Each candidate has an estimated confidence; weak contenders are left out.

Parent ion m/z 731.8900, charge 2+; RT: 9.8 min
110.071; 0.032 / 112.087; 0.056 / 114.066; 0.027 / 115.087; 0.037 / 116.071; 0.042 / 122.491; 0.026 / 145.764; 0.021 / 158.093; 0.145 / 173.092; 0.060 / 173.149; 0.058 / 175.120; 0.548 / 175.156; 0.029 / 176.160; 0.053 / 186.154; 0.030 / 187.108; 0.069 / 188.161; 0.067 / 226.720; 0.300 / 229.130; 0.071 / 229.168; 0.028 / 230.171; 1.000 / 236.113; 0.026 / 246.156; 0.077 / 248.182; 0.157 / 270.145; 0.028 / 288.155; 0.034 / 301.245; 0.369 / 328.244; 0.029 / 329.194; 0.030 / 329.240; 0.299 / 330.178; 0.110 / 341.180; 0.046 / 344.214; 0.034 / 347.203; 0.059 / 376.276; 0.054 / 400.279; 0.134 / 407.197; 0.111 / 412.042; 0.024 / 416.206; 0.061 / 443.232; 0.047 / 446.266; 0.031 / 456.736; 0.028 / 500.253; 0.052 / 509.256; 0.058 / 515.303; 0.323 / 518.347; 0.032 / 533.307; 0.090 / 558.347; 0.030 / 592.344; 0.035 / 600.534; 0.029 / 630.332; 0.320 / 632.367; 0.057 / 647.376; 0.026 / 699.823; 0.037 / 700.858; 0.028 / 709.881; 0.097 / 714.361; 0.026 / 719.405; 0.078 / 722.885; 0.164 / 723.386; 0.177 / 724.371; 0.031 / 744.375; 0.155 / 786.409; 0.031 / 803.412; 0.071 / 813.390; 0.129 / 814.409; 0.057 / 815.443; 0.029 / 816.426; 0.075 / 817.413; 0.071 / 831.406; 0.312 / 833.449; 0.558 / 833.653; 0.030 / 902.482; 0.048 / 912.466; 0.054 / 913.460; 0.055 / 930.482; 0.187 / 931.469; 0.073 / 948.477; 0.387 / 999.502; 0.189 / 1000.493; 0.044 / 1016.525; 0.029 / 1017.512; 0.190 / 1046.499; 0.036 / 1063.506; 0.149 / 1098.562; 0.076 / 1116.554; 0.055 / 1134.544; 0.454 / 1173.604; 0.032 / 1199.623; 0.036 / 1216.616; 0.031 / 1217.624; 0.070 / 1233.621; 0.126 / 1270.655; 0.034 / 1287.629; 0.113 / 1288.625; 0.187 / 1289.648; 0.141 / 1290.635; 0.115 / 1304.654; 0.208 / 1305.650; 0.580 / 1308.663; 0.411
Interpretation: (+229.16)-VADDNSVSVTAR
Conf.: probable, 90%
Mods: a TMT 6/10/11-plex tag on the N-terminus; Formula: C57[13C]4H104N17[15N]O23; Calculated mass: 1461.7626 Da; Precursor neutral mass: 1461.765 Da; Residues whose order the peaks leave open: none
Fragment annotation: 230.171 [intact tag]; 833.449 [y8]; 175.120 [y1]; 1134.544 [y11]; 948.477 [y9]; 301.245 [a1]; 515.303 [b3]; 630.332 [b4]; 831.406 [b6]; 329.240 [b1]; 1017.512 [b8]; 999.502 [b8-H2O]; 930.482 [b7]; 723.386 [p-NH3²⁺]; 722.885 [p-H2O²⁺]; 744.375 [b5]; 1063.506 [y10]; 158.093 [y1-NH3]; 400.279 [b2]; 813.390 [b6-H2O]; 330.178 [y3-NH3]; 533.307 [y5]; 719.405 [y7]; 246.156 [y2]; 1098.562 [b9-H2O]; 816.426 [y8-NH3]; 229.130 [y2-NH3]; 803.412 [a6]; 1217.624 [b10]; 187.108 [int SV]; 173.092 [int TA]; 347.203 [y3]; 632.367 [y6]; 112.087 [Imm-R-NH3]; 913.460 [b7-NH3]; 912.466 [b7-H2O]; 902.482 [a7]; 1000.493 [b8-NH3]; 1199.623 [b10-H2O]; 288.155 [int SVT]; 1270.655 [b11-H2O]; 446.266 [y4]; 329.194 [y3-H2O]; 815.443 [y8-H2O]; 270.145 [int SVT-H2O]

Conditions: In terms of species, the sample is from Arabidopsis thaliana. The sample: material: whole seedlings. The protease here was trypsin. Tandem mass spectra were obtained on Q Exactive by means of HCD fragmentation.